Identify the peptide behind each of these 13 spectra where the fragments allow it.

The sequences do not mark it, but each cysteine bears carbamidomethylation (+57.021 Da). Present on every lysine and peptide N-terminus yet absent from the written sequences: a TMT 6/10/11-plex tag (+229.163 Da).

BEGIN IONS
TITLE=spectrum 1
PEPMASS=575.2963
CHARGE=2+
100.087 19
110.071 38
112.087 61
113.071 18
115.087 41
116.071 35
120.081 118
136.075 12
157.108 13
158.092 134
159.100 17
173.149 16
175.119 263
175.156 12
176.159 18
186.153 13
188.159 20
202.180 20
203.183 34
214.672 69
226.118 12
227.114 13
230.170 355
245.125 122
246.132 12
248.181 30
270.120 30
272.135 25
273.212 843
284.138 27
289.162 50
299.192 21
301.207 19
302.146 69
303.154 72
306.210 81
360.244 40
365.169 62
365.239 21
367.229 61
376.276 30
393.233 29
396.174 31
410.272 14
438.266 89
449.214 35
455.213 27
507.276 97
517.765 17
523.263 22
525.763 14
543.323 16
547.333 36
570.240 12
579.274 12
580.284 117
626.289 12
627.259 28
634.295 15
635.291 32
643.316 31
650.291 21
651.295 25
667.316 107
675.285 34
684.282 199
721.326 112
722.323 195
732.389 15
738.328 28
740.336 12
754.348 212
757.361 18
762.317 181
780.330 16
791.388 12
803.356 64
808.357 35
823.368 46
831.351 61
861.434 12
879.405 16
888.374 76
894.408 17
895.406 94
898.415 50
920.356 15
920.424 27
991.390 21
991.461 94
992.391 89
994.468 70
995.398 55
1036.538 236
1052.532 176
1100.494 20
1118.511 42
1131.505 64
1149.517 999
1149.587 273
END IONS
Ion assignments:
175.119: y1
289.162: y2
643.316: y5
757.361: y6
393.233: b1
507.276: b2
732.389: b4
861.434: b5
157.108: y1-18
158.092: y1-17
272.135: y2-17
626.289: y5-17
740.336: y6-17
365.239: a1
1149.587: precursor
112.087: imm(R-17)
136.075: imm(Y)
230.170: whole tag
Call: YNPQENR
Estimated confidence: 40%

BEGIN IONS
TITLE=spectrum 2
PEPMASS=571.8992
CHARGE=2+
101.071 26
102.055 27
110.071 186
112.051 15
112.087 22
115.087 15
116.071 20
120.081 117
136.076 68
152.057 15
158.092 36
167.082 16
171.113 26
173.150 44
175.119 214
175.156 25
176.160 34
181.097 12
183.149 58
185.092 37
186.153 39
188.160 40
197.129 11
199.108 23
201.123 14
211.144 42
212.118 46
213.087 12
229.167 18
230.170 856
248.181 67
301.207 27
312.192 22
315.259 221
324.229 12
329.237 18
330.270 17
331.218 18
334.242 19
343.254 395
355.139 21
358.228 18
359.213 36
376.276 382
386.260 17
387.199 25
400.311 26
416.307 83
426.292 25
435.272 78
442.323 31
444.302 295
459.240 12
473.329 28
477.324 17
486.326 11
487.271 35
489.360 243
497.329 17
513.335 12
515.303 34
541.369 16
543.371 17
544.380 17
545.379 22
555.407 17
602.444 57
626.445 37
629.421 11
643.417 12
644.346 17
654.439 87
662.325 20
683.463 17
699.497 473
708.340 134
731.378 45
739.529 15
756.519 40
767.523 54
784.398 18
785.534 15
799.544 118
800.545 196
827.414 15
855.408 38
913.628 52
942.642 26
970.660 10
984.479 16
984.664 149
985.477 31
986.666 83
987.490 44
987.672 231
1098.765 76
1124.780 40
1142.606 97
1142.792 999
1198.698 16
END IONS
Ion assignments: -
Call: unknown

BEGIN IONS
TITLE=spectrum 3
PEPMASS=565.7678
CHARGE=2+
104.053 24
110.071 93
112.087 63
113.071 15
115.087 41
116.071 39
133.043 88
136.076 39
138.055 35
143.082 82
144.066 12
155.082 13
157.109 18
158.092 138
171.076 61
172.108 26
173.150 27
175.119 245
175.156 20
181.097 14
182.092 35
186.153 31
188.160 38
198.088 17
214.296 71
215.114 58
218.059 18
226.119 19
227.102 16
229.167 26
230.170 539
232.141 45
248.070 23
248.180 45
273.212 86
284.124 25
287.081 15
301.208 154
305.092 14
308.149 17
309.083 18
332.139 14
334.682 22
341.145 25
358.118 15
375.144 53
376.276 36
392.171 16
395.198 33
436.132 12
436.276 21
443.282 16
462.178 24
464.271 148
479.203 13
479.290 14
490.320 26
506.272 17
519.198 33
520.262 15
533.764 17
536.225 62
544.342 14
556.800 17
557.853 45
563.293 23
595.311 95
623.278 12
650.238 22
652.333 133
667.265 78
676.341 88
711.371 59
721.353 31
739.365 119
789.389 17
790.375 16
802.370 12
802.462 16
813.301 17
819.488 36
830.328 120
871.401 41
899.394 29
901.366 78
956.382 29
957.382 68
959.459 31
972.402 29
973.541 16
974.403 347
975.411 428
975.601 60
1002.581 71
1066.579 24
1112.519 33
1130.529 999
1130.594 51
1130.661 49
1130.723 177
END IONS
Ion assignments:
175.119: y1
232.141: y2
392.171: y3
479.203: y4
536.225: y5
667.265: y6
830.328: y7
301.208: b1
464.271: b2
595.311: b3
652.333: b4
739.365: b5
899.394: b6
157.109: y1-18
158.092: y1-17
215.114: y2-17
375.144: y3-17
462.178: y4-17
519.198: y5-17
650.238: y6-17
813.301: y7-17
721.353: b5-18
273.212: a1
436.276: a2
711.371: a5
871.401: a6
1130.529: precursor
287.081: internal GSC-18
305.092: internal GSC
436.132: internal MGSC
104.053: imm(M)
112.087: imm(R-17)
133.043: imm(C(cam))
136.076: imm(Y)
230.170: whole tag
Call: AYMGSCGR
Estimated confidence: 98%
Monoisotopic mass: 1129.5211 Da

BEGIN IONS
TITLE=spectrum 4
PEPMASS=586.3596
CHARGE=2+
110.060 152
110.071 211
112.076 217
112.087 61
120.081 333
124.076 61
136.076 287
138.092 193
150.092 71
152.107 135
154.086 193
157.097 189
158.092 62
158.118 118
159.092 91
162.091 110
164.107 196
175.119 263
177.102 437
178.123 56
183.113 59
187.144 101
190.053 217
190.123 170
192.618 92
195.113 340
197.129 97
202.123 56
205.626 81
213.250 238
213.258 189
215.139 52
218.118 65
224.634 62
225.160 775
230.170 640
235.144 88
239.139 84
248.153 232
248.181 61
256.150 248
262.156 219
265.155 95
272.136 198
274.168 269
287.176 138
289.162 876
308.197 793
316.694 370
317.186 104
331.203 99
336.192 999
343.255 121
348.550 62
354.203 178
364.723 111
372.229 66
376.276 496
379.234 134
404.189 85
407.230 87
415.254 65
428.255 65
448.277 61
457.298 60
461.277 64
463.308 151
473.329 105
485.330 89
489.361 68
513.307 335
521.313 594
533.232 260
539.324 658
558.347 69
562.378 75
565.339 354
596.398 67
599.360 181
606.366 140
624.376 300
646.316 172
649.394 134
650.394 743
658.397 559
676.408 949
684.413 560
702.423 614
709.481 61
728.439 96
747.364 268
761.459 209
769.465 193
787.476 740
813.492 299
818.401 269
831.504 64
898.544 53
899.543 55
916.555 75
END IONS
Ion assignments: -
Call: no confident match

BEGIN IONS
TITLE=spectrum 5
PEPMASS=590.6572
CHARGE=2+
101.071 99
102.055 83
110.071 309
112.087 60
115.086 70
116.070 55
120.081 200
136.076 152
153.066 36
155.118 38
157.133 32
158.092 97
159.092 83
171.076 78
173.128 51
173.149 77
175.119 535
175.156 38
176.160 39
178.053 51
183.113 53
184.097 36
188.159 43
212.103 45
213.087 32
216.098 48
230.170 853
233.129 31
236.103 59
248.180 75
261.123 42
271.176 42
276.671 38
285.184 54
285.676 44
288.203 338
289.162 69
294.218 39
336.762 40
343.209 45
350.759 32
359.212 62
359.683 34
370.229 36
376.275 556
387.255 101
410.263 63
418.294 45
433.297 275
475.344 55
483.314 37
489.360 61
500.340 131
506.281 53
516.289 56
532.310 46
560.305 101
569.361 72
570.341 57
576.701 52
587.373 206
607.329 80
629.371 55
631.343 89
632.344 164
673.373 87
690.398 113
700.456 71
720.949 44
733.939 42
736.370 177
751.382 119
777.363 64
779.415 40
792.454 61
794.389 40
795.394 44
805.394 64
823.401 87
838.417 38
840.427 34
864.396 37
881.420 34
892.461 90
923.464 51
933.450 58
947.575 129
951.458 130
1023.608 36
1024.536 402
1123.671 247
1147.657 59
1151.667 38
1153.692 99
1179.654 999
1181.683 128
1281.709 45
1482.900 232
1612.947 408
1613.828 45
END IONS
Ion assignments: -
Call: no peptide assigned

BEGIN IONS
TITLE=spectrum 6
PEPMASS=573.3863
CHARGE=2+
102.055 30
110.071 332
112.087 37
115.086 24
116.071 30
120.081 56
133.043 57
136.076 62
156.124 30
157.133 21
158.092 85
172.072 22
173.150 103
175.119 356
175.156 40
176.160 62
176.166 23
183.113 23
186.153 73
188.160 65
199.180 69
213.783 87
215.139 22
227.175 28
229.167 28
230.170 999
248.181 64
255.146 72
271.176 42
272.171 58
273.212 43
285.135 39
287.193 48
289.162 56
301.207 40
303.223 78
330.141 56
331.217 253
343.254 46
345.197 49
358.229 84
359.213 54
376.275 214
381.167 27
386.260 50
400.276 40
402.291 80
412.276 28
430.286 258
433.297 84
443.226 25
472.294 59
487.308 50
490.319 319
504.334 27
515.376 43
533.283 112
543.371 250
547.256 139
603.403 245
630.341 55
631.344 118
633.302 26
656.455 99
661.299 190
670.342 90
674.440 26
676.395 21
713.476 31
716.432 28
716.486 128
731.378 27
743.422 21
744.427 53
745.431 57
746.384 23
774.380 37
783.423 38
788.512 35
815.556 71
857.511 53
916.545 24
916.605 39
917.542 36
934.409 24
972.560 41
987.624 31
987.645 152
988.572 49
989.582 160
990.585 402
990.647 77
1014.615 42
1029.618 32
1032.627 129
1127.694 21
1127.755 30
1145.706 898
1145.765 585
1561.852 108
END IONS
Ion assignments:
376.275: y1
433.297: y2
490.319: y3
603.403: y4
716.486: y5
815.556: y6
331.217: b1
430.286: b2
543.371: b3
656.455: b4
713.476: b5
412.276: b2-18
303.223: a1
402.291: a2
515.376: a3
1145.765: precursor
230.170: whole tag
Call: TVIIGGK
Estimated confidence: 70%
Also possible: TVLLGGK (prob. 15%)
I/L variants: identical fragment masses.

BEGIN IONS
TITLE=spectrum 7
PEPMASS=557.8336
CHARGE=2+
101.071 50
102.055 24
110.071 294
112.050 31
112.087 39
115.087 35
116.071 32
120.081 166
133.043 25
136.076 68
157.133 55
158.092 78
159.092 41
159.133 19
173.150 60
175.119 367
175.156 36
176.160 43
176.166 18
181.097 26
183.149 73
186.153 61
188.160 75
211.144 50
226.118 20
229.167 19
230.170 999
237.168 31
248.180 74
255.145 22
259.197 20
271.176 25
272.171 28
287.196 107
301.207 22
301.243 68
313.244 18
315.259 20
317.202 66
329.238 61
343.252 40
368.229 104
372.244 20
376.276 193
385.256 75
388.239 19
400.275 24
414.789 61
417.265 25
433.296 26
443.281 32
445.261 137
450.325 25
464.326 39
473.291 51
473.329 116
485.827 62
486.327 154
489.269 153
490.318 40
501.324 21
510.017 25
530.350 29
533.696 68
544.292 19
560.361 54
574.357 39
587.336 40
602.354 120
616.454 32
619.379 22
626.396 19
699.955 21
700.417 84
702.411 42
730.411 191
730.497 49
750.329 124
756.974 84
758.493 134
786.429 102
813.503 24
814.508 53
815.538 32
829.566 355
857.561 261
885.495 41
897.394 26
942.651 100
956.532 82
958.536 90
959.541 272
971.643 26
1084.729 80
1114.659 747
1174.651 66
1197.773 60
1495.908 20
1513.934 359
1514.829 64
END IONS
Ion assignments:
175.119: y1
385.256: y3
626.396: y5
786.429: y6
329.238: b1
489.269: b2
602.354: b3
730.411: b4
158.092: y1-17
271.176: y2-17
368.229: y3-17
301.243: a1
574.357: a3
1114.659: precursor
101.071: imm(Q)
112.087: imm(R-17)
133.043: imm(C(cam))
230.170: whole tag
Call: VCLQPIR
Estimated confidence: 30%

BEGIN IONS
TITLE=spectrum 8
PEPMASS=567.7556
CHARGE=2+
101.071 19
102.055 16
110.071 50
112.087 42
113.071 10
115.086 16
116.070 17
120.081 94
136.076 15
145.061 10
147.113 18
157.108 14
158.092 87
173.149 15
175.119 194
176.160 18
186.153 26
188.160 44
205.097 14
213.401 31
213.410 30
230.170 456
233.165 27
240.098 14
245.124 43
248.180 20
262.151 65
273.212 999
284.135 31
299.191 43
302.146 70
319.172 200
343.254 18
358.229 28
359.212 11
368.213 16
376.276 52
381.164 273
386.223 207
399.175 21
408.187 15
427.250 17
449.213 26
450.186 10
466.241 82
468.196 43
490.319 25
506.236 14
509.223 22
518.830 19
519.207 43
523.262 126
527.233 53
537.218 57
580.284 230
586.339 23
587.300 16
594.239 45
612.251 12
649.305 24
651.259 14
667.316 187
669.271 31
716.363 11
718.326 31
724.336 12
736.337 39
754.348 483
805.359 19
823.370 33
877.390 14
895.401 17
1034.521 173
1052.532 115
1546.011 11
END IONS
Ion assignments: -
Call: not identified

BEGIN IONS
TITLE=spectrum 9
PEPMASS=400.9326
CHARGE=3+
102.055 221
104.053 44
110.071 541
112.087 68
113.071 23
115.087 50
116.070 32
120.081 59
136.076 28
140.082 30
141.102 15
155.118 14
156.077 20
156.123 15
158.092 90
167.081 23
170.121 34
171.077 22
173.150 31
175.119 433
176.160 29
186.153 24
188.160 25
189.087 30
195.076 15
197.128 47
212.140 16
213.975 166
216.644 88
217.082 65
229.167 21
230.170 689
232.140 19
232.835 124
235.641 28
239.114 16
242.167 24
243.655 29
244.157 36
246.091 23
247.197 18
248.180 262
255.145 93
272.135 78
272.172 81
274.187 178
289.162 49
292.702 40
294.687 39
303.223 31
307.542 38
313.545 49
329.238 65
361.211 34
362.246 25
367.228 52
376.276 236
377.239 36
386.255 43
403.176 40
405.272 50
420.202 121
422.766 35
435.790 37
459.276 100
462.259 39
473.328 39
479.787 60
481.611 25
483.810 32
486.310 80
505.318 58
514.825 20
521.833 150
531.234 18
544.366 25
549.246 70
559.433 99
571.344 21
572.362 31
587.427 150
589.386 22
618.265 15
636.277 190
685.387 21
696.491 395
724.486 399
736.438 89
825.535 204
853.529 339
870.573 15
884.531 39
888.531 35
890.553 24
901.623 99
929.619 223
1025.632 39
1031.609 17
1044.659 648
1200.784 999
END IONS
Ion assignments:
175.119: y1
272.172: y2
870.573: y6
435.790: y6^2
459.276: b3
572.362: b4
929.619: b5
158.092: y1-17
255.145: y2-17
303.223: a1
544.366: a4
901.623: a5
1200.784: precursor
112.087: imm(R-17)
230.170: whole tag
Call: TGAIKPR
Estimated confidence: 60%

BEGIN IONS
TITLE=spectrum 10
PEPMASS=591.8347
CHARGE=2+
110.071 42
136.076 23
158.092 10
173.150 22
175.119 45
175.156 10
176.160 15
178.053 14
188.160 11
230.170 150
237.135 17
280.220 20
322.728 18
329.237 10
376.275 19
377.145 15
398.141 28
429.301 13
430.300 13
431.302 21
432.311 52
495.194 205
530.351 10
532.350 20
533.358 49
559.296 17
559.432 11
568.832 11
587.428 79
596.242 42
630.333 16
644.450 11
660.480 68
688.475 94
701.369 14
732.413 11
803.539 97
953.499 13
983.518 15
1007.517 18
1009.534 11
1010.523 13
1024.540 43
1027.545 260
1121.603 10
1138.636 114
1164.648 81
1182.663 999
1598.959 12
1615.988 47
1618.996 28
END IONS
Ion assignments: -
Call: not identified

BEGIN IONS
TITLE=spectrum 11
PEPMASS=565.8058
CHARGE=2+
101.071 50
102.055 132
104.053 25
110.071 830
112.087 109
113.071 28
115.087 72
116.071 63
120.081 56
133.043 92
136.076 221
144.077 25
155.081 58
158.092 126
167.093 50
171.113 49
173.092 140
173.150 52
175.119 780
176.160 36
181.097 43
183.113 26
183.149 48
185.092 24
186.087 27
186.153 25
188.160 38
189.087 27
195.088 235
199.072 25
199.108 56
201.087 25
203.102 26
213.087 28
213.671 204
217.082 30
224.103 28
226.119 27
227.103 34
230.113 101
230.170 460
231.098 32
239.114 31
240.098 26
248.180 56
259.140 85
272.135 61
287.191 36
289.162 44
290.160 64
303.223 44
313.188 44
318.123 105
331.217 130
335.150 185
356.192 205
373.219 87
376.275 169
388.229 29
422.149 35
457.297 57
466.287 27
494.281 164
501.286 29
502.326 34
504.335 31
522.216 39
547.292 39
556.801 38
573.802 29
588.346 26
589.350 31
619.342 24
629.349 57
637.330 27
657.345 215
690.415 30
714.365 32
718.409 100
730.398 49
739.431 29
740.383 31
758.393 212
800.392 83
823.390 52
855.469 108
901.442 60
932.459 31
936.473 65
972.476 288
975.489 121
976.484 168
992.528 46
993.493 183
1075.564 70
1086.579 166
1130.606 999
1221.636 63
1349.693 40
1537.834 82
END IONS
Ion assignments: -
Call: none found

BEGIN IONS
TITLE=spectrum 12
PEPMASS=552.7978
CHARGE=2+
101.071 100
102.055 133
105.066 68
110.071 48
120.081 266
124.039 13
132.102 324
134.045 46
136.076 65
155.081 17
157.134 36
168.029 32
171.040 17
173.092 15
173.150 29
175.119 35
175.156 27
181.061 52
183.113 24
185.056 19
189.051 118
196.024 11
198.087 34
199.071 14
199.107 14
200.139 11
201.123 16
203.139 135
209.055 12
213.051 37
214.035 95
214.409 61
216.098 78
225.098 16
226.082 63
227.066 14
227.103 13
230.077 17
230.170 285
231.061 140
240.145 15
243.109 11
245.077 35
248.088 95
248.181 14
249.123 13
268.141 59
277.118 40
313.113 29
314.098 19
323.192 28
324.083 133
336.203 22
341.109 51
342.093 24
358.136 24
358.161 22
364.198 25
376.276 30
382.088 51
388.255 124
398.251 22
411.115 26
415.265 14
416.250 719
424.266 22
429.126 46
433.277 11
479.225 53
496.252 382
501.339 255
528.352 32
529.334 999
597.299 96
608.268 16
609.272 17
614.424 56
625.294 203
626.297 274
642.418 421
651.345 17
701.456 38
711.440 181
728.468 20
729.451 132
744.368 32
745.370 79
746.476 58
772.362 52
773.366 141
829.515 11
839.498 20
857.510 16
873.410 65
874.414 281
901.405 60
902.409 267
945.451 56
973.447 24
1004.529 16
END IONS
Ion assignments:
134.045: y1
248.088: y2
416.250: b1
529.334: b2
642.418: b3
729.451: b4
857.510: b5
230.077: y2-18
231.061: y2-17
358.136: y3-18
711.440: b4-18
839.498: b5-18
388.255: a1
501.339: a2
614.424: a3
701.456: a4
829.515: a5
101.071: imm(Q)
230.170: whole tag
Call: WILSQND
Estimated confidence: 70%

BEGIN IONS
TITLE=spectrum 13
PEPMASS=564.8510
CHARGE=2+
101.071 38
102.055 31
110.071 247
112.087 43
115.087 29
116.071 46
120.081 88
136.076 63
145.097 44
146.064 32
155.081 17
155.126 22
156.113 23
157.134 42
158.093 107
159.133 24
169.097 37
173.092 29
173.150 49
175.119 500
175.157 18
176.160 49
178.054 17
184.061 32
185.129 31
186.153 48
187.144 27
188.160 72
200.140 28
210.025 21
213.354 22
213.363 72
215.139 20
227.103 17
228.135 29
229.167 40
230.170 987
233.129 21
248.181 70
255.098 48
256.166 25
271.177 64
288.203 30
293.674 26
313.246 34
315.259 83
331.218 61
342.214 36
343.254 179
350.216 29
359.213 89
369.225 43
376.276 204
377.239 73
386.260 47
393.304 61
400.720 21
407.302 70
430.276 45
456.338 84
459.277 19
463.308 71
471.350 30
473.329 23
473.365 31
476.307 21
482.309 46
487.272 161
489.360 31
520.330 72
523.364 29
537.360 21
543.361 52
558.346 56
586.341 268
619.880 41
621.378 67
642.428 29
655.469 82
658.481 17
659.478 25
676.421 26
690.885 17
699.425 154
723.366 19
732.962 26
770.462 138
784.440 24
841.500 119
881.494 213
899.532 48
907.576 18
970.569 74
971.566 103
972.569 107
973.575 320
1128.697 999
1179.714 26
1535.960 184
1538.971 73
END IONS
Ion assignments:
175.119: y1
288.203: y2
430.276: y4
543.361: y5
642.428: y6
359.213: b1
487.272: b2
586.341: b3
699.425: b4
770.462: b5
841.500: b6
158.093: y1-17
271.177: y2-17
342.214: y3-17
377.239: y7-17^2
331.218: a1
459.277: a2
558.346: a3
1128.697: precursor
256.166: internal IAA
101.071: imm(Q)
102.055: imm(E)
112.087: imm(R-17)
230.170: whole tag
Call: EQVIAALR
Estimated confidence: 90%
Monoisotopic mass: 1127.6865 Da

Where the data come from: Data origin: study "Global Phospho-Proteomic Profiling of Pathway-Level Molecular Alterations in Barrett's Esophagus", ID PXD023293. The sample analysed here came from Homo sapiens. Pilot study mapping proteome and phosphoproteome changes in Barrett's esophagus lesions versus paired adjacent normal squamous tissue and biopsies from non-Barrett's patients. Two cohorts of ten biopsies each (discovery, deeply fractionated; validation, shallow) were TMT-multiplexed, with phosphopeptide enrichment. The proteins had been digested by trypsin. The measurements were made on Q Exactive HF-X. Fragments with a clear isotope pattern were recalculated as singly charged ions.